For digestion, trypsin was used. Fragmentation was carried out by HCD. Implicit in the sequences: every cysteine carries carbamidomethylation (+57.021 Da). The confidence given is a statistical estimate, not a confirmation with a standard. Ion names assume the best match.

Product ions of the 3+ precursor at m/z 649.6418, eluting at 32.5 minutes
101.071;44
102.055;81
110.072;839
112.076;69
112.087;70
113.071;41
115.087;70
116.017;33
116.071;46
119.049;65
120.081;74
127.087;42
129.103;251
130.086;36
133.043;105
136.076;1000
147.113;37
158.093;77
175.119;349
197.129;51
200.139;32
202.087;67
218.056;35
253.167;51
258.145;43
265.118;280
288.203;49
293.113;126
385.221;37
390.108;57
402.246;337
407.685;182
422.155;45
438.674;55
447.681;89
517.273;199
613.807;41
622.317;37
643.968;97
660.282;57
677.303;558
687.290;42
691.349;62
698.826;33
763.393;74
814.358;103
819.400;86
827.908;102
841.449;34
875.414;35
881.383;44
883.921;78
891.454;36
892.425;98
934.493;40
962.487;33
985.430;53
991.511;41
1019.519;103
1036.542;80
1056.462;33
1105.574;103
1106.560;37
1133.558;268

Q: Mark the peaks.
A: {"175.119": "y1", "288.203": "y2", "402.246": "y3", "517.273": "y4", "677.303": "y5", "814.358": "y6", "407.685": "y6++", "985.430": "y8", "1056.462": "y9", "763.393": "y13++", "827.908": "y14++", "892.425": "y15++", "293.113": "b2", "422.155": "b3", "691.349": "b5", "891.454": "b7", "962.487": "b8", "1019.519": "b9", "1133.558": "b10", "158.093": "y1-NH3", "385.221": "y3-NH3", "660.282": "y5-NH3", "819.400": "y14-NH3++", "883.921": "y15-NH3++", "265.118": "a2", "934.493": "a8", "643.968": "parent-NH3+++", "390.108": "int. CDN", "102.055": "Imm-E", "110.072": "Imm-H", "112.087": "Imm-R-NH3", "133.043": "Imm-C(cam)", "136.076": "Imm-Y"}

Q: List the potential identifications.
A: {"YEELRVTAGNHCDNLR": "99%"}

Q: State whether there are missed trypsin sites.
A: 1 (after R5).

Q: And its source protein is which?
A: Keratin, type II cuticular Hb2 (KRT82, Q9NSB4), residues 315 to 330.